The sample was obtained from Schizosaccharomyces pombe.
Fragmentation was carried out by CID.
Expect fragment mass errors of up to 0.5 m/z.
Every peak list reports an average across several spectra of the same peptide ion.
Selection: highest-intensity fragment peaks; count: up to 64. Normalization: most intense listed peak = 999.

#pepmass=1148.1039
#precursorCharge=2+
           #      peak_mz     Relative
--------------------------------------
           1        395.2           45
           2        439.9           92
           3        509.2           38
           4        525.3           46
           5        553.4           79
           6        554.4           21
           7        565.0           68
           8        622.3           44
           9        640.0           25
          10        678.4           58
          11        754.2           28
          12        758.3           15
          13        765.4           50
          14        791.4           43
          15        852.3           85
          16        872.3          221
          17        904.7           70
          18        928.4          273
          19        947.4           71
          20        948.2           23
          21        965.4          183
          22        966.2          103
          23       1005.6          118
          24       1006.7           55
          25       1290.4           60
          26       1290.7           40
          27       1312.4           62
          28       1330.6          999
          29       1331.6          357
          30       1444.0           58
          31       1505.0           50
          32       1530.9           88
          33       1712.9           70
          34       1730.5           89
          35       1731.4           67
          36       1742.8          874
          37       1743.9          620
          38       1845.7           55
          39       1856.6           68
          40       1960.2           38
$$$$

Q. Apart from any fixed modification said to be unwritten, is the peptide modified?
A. No, nothing to report.

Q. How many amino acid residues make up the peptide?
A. 20 amino acid residues.

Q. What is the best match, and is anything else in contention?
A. {"YYILPDSLPLDTLLIDDSTK": "confident"}

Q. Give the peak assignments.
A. 565.0 = y5; 678.4 = y6; 791.4 = y7; 1005.6 = y9; 1330.6 = y12; 1530.9 = y14; 1742.8 = y16; 872.3 = y16(2+); 928.4 = y17(2+); 439.9 = b3; 553.4 = b4; 765.4 = b6; 852.3 = b7; 965.4 = b8; 1290.4 = b11; 1845.7 = b16; 947.4 = b8-H2O; 1712.9 = b15-H2O; 525.3 = a4; 622.3 = a5; 554.4 = b4+i; 1006.7 = y9+i; 1331.6 = y12+i; 1743.9 = y16+i